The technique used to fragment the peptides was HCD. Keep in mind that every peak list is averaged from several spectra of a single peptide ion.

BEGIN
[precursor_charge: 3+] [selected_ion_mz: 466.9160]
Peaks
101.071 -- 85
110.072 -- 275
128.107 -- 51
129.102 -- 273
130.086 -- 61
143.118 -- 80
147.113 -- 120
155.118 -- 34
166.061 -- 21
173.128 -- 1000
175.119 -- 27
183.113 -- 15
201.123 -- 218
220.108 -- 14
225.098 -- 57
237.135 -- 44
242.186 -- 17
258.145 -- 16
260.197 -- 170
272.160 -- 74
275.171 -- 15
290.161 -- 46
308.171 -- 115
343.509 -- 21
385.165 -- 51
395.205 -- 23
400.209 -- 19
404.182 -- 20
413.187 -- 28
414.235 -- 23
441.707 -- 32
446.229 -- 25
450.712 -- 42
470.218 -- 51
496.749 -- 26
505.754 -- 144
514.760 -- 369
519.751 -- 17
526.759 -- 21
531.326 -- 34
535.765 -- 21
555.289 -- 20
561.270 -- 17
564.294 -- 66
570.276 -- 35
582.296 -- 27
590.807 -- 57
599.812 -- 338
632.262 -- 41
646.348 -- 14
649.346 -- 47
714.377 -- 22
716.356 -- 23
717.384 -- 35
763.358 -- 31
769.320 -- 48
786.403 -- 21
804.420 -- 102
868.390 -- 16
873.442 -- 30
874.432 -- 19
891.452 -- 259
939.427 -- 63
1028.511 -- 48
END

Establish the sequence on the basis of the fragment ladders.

Precursor neutral mass is 1397.726 Da (m/z 466.9160, charge state 3+).

y ions in order from the C-terminus, measured from water plus a proton (19.018):
y1 147.113: +128.095 = K
y2 260.197: +113.084 = L/I
y4 531.326: +271.129 = tentatively D + R, order unknown
y5 646.348: +115.022 = D
y6 717.384: +71.036 = A
y7 804.420: +87.036 = S
y8 891.452: +87.032 = S
y9 1028.511: +137.059 = H
Last y -> MH+ (whole peptide): 370.22 = an open gap

Start at 1.007 (a proton) and follow the b series from the N-terminus:
b2 201.123: +200.116 = tentatively L/I + S, or T + V, order unknown
b3 272.160: +71.037 = A

Joining the ladders at b 272.160 and y 1028.511: 99.07 = V

So far the sequence reads <gap 200.116>AVHSSAD<gap 271.129>LK, with masses in place of the unread parts. Leu and Ile weigh the same, so both are written L.

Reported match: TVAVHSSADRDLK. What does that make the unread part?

200.116: TV, 200.116 by calculation
271.129: RD, 271.128 by calculation
Peptide mass: 1397.726 Da (calculated).

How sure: 99%
Peak assignments: {"y1": 147.113, "y2": 260.197, "y4": 531.326, "y5": 646.348, "y6": 717.384, "y7": 804.420, "y8": 891.452, "y8²⁺": 446.229, "y9": 1028.511, "y9²⁺": 514.760, "y10²⁺": 564.294, "y11²⁺": 599.812, "y11³⁺": 400.209, "y12²⁺": 649.346, "b2": 201.123, "b3": 272.160, "b11²⁺": 570.276, "y1-H2O": 129.102, "y1-NH3": 130.086, "y2-H2O": 242.186, "y7-H2O": 786.403, "y8-H2O": 873.442, "y8-NH3": 874.432, "y9-H2O²⁺": 505.754, "y10-H2O²⁺": 555.289, "y11-H2O²⁺": 590.807, "b2-H2O": 183.113, "b11-H2O²⁺": 561.270, "a2": 173.128, "int. HS": 225.098, "int. VH": 237.135, "int. AVH": 308.171, "int. AVHS": 395.205, "immonium H": 110.072}